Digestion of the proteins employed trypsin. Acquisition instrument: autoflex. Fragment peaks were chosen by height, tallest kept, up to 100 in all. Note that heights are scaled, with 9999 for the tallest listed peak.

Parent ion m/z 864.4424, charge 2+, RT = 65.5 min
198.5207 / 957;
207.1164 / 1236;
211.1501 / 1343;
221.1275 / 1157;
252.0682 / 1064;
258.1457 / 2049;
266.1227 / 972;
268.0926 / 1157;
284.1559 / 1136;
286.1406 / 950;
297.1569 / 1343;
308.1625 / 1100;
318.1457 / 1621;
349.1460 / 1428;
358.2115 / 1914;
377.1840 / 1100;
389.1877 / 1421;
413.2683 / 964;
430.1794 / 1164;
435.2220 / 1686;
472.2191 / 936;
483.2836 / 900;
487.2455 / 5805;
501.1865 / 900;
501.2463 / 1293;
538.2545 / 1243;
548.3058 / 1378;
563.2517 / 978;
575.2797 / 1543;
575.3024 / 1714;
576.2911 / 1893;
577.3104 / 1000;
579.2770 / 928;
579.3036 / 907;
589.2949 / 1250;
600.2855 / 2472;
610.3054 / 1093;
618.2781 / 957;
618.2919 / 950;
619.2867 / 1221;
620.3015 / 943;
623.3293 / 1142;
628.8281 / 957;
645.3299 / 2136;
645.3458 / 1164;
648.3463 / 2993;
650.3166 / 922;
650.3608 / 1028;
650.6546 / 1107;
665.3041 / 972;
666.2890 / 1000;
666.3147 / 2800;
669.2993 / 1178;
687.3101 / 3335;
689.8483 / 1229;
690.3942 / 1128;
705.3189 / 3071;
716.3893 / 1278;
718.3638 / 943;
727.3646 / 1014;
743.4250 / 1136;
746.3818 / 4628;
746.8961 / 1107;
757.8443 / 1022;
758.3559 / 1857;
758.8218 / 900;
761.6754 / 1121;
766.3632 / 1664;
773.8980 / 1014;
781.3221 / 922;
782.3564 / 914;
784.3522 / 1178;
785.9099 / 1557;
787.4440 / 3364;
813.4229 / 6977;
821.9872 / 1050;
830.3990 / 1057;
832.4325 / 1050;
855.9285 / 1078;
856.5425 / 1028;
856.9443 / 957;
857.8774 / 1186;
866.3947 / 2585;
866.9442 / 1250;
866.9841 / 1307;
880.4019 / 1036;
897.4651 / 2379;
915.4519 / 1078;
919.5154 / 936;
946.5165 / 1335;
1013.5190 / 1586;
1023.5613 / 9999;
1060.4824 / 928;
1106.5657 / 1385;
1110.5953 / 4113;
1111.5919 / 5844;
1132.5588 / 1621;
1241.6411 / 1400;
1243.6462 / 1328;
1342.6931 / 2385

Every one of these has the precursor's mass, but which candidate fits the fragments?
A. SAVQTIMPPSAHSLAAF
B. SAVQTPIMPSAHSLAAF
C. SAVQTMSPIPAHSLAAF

Candidate C: SAVQTMSPIPAHSLAAF. Count the b and y ions that match: 7 for A, 7 for B and 13 for C.

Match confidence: very strong
Annotation: 1023.5613 = y10, 813.4229 = y8, 487.2455 = b5, 746.3818 = b15²⁺, 1110.5953 = y11, 687.3101 = b7-H2O, 705.3189 = b7, 600.2855 = b6-H2O, 1342.6931 = y13, 897.4651 = b9-H2O, 645.3299 = y6, 258.1457 = b3, 1241.6411 = y12, 784.3522 = b8-H2O, 308.1625 = y3, 855.9285 = p-NH3²⁺, 915.4519 = b9, 727.3646 = y14-NH3²⁺, 577.3104 = internal-PAHSLA, 618.2919 = b6